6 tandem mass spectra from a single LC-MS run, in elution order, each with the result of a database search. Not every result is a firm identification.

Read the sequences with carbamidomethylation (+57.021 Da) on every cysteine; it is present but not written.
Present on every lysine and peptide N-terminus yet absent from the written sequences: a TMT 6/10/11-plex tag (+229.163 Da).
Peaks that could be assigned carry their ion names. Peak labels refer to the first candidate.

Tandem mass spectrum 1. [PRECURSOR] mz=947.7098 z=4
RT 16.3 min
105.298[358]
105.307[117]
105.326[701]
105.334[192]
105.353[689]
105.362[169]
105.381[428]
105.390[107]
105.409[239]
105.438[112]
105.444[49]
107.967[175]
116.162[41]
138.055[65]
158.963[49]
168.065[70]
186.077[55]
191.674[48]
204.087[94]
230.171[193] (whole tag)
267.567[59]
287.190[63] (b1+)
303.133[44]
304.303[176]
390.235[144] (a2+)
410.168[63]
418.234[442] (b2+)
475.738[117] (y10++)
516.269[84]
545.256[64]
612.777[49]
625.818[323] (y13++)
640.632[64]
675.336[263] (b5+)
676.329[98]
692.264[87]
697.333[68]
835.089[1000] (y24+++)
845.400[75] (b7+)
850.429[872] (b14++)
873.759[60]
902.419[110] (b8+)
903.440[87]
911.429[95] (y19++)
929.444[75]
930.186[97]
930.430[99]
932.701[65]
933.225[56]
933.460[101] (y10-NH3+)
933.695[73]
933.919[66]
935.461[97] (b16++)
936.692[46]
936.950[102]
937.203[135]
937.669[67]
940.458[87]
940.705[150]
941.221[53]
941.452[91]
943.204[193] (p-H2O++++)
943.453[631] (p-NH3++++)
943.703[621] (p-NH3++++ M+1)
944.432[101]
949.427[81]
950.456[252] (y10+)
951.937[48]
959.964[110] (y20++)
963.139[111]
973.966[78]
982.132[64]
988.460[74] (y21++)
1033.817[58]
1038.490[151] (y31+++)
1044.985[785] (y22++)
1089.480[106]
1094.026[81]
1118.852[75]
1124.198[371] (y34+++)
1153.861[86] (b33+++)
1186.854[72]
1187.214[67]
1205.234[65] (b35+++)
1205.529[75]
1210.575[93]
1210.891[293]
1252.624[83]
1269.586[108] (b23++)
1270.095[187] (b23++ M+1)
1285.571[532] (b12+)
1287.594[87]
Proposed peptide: GMP[Oxidation]GSP[Oxidation]GGPGNDGKP[Oxidation]GPP[Oxidation]GSQGESGRP[Oxidation]GPP[Oxidation]GPSGPR
Certainty: 30%
Next best: anything else - 70%
Observed mass: 3786.810 Da

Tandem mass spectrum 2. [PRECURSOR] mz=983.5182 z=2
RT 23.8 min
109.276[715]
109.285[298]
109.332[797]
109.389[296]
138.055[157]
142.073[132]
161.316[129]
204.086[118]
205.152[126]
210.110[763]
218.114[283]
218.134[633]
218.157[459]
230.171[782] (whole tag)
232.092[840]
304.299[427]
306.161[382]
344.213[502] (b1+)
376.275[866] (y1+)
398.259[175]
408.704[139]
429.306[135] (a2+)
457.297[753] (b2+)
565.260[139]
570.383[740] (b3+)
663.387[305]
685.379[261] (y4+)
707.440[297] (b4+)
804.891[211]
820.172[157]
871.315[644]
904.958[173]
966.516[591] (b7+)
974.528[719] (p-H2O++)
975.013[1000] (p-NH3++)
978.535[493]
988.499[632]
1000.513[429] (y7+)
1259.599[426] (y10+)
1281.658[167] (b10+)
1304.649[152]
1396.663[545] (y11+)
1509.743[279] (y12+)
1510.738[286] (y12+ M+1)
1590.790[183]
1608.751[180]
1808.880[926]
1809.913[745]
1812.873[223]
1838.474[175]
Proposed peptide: NIIHGSDSVESAEK and a sodium ion in place of a proton (+21.982 Da), position not fixed by the fragments
Certainty: 90%
Observed mass: 1965.022 Da

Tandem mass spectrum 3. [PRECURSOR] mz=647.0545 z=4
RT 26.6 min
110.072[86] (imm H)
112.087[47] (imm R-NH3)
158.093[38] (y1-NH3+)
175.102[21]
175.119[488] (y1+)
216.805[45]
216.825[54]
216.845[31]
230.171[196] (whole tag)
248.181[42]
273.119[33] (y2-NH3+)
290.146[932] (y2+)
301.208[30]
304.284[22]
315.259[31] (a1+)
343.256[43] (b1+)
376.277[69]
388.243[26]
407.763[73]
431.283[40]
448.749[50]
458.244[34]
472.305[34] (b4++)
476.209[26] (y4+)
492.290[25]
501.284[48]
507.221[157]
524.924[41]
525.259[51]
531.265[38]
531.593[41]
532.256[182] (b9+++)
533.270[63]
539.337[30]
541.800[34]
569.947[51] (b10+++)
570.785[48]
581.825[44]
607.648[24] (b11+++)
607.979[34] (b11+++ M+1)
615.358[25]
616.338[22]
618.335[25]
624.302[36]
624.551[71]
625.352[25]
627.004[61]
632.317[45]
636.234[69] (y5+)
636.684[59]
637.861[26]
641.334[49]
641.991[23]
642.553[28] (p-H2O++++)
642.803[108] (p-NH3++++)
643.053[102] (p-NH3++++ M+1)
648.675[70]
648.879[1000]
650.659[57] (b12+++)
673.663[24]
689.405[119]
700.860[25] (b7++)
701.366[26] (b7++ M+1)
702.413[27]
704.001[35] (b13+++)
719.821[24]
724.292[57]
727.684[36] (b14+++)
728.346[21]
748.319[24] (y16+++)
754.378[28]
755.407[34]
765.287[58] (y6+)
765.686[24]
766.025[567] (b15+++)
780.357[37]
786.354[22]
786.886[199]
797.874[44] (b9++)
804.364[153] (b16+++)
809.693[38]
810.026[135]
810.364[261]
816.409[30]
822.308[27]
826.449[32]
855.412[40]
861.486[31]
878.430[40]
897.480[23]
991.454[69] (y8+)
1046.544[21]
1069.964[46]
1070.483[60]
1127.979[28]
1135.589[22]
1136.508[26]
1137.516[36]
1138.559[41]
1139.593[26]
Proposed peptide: INKECCHGDLLECADDR with a sodium ion in place of a proton (+21.982 Da) (unlocalised)
Certainty: 90%
Protein's organism: Rattus norvegicus | Observed mass: 2584.189 Da

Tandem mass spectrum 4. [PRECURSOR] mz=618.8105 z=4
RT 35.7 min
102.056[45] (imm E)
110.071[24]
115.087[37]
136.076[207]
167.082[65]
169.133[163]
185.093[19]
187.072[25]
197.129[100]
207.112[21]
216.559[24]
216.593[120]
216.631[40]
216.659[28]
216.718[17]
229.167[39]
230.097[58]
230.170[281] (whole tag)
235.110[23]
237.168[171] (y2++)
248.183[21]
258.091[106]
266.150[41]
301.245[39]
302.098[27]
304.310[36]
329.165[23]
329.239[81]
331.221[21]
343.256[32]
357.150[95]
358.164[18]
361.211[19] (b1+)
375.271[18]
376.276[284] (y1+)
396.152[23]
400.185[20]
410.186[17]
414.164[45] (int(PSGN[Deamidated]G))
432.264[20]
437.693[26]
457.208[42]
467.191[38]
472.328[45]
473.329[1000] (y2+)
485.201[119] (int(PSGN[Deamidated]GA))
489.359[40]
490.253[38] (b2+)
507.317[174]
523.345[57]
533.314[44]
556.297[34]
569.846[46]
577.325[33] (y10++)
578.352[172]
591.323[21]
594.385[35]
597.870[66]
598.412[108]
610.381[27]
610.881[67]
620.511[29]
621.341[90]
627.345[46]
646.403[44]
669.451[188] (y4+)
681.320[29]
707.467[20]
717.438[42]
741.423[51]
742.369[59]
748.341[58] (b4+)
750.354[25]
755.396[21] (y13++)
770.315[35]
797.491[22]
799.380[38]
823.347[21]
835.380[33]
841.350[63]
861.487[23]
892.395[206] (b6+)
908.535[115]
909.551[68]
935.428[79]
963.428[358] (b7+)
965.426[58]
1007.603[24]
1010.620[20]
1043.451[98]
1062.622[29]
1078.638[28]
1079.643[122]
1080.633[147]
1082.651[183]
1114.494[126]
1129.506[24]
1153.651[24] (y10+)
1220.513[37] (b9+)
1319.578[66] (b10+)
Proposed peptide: MEEESGAPCVPSGN[Deamidated]GAPVPK
Certainty: 90%
Mods: deamidation on N14 | Calculated mass: 2471.2078 Da | Share of listed intensity explained: 40% | Protein's organism: Rattus norvegicus | Observed mass: 2471.213 Da

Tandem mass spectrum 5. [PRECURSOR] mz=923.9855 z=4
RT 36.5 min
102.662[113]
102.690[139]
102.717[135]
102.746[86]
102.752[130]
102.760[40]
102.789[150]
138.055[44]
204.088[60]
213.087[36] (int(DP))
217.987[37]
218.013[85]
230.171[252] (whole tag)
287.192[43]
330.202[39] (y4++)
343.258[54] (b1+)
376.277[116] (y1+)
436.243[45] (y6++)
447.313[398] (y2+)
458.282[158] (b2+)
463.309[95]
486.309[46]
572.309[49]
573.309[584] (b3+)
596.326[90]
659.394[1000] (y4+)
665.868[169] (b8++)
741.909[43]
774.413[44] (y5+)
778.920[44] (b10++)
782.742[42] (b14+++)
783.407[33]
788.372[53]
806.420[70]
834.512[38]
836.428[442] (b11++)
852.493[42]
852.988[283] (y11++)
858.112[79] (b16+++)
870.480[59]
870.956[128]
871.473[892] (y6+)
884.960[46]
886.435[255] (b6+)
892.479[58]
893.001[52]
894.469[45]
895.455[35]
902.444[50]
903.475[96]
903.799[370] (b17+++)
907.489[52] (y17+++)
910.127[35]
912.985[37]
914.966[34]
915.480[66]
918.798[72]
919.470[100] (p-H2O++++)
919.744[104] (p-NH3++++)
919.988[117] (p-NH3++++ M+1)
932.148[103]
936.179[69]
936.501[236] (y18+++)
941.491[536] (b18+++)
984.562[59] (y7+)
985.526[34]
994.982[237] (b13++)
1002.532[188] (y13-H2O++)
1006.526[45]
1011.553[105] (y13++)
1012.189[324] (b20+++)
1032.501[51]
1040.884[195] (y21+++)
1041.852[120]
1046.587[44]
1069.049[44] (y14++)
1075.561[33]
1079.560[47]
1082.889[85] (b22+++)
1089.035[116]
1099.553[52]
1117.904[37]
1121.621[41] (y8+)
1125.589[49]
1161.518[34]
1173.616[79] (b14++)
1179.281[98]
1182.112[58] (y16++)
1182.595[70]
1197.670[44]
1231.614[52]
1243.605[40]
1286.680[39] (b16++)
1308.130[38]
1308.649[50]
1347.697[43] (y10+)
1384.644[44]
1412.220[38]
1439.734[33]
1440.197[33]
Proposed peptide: IDDPTDSKPEDW[Oxidation]DKPEHIPDPDAK
Certainty: 75%
Next best: anything else - 25%
Observed mass: 3691.913 Da

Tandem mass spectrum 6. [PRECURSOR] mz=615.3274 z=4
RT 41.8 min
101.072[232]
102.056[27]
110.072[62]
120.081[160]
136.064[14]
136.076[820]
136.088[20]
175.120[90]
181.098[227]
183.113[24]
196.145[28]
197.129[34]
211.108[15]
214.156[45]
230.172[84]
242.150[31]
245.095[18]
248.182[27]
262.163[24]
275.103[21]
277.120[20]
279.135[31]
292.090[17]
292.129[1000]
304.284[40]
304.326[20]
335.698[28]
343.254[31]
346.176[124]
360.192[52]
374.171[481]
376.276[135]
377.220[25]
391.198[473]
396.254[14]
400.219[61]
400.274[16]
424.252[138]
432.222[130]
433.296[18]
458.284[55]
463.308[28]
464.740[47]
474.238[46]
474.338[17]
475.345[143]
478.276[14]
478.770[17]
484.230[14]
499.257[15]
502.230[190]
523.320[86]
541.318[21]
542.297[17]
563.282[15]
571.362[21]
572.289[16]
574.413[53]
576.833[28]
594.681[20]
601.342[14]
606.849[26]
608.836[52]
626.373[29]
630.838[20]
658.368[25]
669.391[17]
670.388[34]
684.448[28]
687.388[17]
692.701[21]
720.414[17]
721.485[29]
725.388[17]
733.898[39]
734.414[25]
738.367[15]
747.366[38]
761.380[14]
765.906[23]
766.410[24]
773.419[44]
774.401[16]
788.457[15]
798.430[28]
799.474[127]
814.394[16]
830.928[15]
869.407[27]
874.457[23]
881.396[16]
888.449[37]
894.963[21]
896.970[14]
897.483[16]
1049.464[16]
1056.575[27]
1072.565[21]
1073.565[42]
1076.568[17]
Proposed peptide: none found
Observed mass: 2457.280 Da

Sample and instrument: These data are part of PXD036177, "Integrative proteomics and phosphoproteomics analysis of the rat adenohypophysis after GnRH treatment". Sample from Rattus norvegicus. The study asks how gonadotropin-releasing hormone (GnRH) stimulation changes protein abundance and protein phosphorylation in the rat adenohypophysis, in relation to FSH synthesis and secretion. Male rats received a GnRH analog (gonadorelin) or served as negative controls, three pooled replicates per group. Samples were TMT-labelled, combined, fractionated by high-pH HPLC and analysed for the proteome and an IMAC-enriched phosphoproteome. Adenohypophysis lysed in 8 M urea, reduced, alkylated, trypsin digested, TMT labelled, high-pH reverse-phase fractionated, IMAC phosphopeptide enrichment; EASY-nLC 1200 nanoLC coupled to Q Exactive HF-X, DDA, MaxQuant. Protease for the digest: trypsin. Method used for fragmentation: HCD.